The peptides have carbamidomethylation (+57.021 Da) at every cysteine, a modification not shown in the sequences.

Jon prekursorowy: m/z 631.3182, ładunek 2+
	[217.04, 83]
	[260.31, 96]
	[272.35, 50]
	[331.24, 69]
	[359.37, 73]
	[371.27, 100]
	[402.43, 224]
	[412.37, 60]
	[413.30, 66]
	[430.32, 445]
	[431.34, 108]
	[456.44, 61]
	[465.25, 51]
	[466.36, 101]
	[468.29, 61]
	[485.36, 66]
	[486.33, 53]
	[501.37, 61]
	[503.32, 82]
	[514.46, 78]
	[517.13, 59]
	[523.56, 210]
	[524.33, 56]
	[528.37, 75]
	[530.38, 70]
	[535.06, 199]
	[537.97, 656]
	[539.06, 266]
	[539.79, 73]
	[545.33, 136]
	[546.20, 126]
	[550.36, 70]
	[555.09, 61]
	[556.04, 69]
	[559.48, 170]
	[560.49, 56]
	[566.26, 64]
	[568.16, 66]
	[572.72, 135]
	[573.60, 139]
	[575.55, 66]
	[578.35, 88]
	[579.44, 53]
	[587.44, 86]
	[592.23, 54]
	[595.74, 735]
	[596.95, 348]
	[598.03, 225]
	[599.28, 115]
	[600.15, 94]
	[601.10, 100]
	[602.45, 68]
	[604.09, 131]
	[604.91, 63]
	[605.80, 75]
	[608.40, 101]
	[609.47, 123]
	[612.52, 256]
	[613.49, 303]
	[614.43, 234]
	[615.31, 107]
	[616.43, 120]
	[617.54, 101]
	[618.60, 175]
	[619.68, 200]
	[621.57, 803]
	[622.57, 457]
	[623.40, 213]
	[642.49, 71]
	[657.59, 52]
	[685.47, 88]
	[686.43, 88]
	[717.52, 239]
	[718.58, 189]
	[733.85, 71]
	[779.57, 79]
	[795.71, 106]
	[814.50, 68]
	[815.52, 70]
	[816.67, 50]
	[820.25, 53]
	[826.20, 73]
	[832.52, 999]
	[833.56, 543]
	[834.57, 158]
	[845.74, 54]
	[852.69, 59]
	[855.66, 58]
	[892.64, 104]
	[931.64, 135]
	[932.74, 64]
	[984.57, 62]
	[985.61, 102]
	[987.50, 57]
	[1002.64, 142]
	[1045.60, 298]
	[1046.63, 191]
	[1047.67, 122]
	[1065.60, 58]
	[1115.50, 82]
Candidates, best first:
  SENVDSAEAVLK	0.99
Mods: none
Calculated monoisotopic mass: 1260.6198 Da
Precursor error: +1.7 ppm
Bond coverage: 8 of 11
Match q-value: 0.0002
Protein match: Contactin-associated protein-like 4 (Cntnap4, Q99P47)
Residues: 1281-1292
Fragment matches: 217.04 -> b2, 260.31 -> y2, 331.24 -> b3, 359.37 -> y3, 413.30 -> b4-17, 430.32 -> b4 or y4, 466.36 -> y9(2+), 523.56 -> y10(2+), 528.37 -> b5-17, 545.33 -> b5, 559.48 -> y5, 560.49 -> y5+i, 613.49 -> y6-17, 685.47 -> b7-18, 717.52 -> y7, 832.52 -> y8, 833.56 -> y8+i, 931.64 -> y9, 932.74 -> y9+i, 984.57 -> b10-18, 1002.64 -> b10, 1045.60 -> y10, 1046.63 -> y10+i, 1115.50 -> b11

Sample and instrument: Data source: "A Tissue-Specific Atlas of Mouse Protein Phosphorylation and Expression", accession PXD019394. The sample analysed here came from Mus musculus. Sample conditions: run type: fraction series; material: brain; extract: whole proteome, in-gel tryptic digest; fraction: 3. Proteins were digested with trypsin. Spectra were acquired by CID fragmentation; the instrument was LTQ Orbitrap. Expect fragment mass errors of up to 0.5 m/z.